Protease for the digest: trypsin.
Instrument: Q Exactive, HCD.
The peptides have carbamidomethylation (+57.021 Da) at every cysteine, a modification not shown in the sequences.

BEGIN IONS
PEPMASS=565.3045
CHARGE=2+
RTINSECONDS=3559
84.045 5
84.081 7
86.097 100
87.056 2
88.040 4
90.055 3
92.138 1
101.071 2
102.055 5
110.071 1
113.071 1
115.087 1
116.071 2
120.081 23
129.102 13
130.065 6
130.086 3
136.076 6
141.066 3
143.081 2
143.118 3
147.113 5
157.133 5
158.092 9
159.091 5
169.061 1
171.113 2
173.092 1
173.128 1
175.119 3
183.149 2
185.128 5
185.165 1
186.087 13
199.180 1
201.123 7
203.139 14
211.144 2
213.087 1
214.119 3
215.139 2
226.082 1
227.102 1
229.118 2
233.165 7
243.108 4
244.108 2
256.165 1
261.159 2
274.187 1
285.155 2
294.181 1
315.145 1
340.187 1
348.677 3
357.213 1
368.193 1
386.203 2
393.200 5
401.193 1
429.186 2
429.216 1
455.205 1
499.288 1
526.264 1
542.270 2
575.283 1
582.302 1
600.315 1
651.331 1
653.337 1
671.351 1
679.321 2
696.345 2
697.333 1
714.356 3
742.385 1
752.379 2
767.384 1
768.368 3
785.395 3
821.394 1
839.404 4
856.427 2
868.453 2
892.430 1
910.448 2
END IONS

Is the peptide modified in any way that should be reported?
No, none.

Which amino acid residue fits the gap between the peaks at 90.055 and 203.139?
Peak-to-peak difference 113.084; matches leucine or isoleucine (L/I), residue mass 113.084.

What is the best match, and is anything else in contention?
1) NAGWLTAAAALA, probability 0.99

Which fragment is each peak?
90.055 y1; 203.139 y2; 186.087 b2; 243.108 b3; 429.186 b4; 542.270 b5; 714.356 b7; 785.395 b8; 856.427 b9; 185.128 y2-H2O; 256.165 y3-H2O; 169.061 b2-NH3; 226.082 b3-NH3; 696.345 b7-H2O; 697.333 b7-NH3; 767.384 b8-H2O; 768.368 b8-NH3; 839.404 b9-NH3; 910.448 b10-NH3; 87.056 a1; 158.092 a2; 401.193 a4; 115.087 int AA-CO; 143.081 int AA; 173.092 int TA; 214.119 int AAA; 215.139 int LT; 244.108 int GW; 285.155 int AAAA; 315.145 int AGW; 357.213 int LTAA; 86.097 imm. L/I; 159.091 imm. W

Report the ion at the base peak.
It is imm. L/I at m/z 86.097: the immonium ion of leucine or isoleucine.

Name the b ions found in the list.
b2, b3, b4, b5, b7, b8 and b9.

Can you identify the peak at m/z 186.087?
At m/z 186.087 the ion is b2, which denotes the first 2 residues (NA), charge 1+.

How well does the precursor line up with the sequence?
The calculated m/z equals 565.3037; accordingly, the error equals +1.5 ppm.